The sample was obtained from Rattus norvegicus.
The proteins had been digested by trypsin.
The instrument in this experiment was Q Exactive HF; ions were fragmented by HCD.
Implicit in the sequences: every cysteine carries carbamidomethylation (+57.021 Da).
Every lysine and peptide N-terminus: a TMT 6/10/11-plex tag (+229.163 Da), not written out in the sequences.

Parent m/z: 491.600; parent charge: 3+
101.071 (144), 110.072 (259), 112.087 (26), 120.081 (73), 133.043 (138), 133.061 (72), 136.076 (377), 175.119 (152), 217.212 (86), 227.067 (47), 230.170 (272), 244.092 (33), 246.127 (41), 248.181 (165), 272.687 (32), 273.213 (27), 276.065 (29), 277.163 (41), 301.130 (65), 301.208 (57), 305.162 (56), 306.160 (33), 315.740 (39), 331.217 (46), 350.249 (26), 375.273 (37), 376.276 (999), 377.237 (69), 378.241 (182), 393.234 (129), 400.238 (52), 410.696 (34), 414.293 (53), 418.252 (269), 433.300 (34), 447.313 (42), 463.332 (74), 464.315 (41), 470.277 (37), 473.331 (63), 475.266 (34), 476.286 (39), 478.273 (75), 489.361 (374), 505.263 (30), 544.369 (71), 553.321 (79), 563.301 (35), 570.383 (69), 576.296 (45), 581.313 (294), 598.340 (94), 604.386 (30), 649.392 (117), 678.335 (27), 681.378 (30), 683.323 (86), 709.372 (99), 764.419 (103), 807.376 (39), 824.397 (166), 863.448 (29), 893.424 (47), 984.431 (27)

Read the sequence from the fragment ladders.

The precursor at m/z 491.600 with charge 3+ has a neutral mass of 1471.778 Da.

The y-ion series, read from the C-terminus, with a start of 19.018 (water plus a proton):
y1 376.276: +357.258 = K(+229.16)
y2 489.361: +113.085 = L/I
y3 649.392: +160.031 = C(+57.02)
y4 764.419: +115.027 = D
MH+ - last y ion: 708.37 = a gap (residues unknown)

The b ions, taken from the N-terminus, build up from a proton (1.007):
b1 331.217: +330.210 = T with the terminal +229.16
b2 418.252: +87.035 = S
b3 581.313: +163.061 = Y
b4 709.372: +128.059 = Q
b5 824.397: +115.025 = D
b6 984.431: +160.034 = C(+57.02)
Gap between the last b ion and the whole peptide (MH+, less water): 470.34 = a mass that would fit K(+229.16) + L/I

Result: TSYQDCIK, 1471.775 Da (calculated). Caveat: nothing in these steps tells L from I.

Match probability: 99%
Labelled peaks: Q immonium = 101.071 | C(cam) immonium = 133.043 | Y immonium = 136.076 | cleaved tag = 230.170 | int(QD) = 244.092 | int(DC) = 276.065 | b1 = 331.217 | y1 = 376.276 | b2-H2O = 400.238 | b2 = 418.252 | y2 = 489.361 | a3 = 553.321 | b3-H2O = 563.301 | b3 = 581.313 | y3 = 649.392 | a4 = 681.378 | b4 = 709.372 | y4 = 764.419 | b5-NH3 = 807.376 | b5 = 824.397 | b6 = 984.431